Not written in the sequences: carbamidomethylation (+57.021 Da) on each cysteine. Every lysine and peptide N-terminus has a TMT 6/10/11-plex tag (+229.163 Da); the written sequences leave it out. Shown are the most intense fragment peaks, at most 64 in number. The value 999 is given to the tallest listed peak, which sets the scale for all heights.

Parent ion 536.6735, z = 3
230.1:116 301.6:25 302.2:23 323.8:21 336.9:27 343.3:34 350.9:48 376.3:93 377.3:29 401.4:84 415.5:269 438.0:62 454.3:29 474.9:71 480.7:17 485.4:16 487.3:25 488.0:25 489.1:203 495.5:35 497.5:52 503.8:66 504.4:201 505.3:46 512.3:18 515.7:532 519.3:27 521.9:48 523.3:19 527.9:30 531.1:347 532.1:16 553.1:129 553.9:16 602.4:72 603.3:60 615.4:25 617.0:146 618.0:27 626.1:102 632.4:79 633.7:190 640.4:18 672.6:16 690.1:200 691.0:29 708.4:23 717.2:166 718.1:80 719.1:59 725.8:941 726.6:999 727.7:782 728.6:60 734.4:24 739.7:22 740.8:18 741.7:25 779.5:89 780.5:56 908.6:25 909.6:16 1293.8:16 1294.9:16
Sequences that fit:
#1 LKEFQQK (leaning)
#2 LEKFQQK (doubtful)
Ion assignments for the first candidate: prec-H2O+++ (531.1) | b3++ (415.5) | b4++ (489.1) | y2+ (504.4) | y6++ (633.7) | b6++ (617.0) | b5++ (553.1) | y1+ (376.3) | y4+ (779.5) | y3+ (632.4) | y4+ isotope (780.5) | b2++ (350.9) | y2+ isotope (505.3) | b1+ (343.3) | y1+ isotope (377.3) | y5+ (908.6) | y2-NH3+ (487.3) | y3-NH3+ (615.4) | y5+ isotope (909.6)

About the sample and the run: Source organism: Homo sapiens. Sample conditions: fraction: 2. Proteolytic enzyme: trypsin. These are CID spectra acquired on Orbitrap Fusion Lumos. Fragment masses are of low resolution, good to about 0.5 m/z.